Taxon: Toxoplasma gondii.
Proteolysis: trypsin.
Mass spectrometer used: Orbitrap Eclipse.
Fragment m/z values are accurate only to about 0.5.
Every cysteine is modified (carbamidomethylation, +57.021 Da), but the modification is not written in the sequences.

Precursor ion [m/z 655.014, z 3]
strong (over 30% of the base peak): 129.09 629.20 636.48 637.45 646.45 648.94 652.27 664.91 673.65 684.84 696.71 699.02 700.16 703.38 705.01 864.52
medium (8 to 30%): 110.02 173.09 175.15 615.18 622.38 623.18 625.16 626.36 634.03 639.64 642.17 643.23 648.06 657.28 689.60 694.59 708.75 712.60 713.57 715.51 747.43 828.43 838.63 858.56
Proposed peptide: LQHLFAGAPAVGQNGQQAR
Confidence in the match: 0.90
Modifications: none
Monoisotopic mass: 1962.0184 Da
Share of listed intensity explained: 15%
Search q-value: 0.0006
From protein: KHDC4/BBP-like KH-domain type I domain-containing protein (TGME49_226320, A0A125YPV2)
Taxon: Toxoplasma gondii
Precursor neutral mass: 1962.020 Da
Order not fixed by the main ion series: L1-F5, A6-A8, P9-V11, G12-Q13, N14-A18
Assigned peaks: 110.02 imm H | 175.15 y1 | 622.38 b5-NH3 | 639.64 b5 | 673.65 y6 | 838.63 b8 | 858.56 y8